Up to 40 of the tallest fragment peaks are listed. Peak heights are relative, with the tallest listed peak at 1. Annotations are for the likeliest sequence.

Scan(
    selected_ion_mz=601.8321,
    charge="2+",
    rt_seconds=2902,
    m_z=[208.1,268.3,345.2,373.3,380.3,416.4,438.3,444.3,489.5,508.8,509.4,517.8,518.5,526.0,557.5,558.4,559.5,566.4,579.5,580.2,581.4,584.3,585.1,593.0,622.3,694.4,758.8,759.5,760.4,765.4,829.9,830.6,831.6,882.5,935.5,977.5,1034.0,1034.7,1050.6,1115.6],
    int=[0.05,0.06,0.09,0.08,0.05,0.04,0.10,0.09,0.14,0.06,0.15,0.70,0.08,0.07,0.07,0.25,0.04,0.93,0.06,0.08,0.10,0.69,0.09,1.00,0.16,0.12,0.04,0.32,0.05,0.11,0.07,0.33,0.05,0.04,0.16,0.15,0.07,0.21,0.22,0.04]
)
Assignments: 208.1 b3-H2O; 268.3 y2; 345.2 a4; 373.3 b4; 380.3 y7(2+); 438.3 y4; 444.3 b5; 489.5 y9(2+); 508.8 y10-H2O(2+); 509.4 y5; 517.8 y10(2+); 526.0 b11(2+); 557.5 y11-H2O(2+); 566.4 y11(2+); 581.4 b6; 593.0 parent-H2O(2+); 622.3 y6; 694.4 b7; 759.5 y7; 760.4 y7 13C; 765.4 b8; 830.6 y8; 831.6 y8 13C; 935.5 b10; 977.5 y9; 1034.7 y10; 1050.6 b11
Proposed peptide: APGFAHLAGLDK[Label:13C(6)]
Confidence: 0.99
Modified residues: a heavy SILAC label on K12
Mass error: -4.5 ppm
Cleavages seen: 10 of 11
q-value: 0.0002
Protein match: NADH dehydrogenase [ubiquinone] iron-sulfur protein 2, mitochondrial (Ndufs2, Q91WD5)
Location: 426-437
Protein's organism: Mus musculus
Order not shown by the fragments: G9-L10

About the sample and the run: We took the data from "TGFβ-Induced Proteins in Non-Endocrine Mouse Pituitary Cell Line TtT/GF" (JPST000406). The sample was taken from Mus musculus. Experimental condition: strain: TtT/GF; material: cultured cells; silac mix: vehicle (light) and TGFβ (heavy); fraction: fraction 15. Enzyme used for proteolysis: trypsin. MS instrument: LTQ Orbitrap. Fragment masses are of low resolution, good to about 0.5 m/z.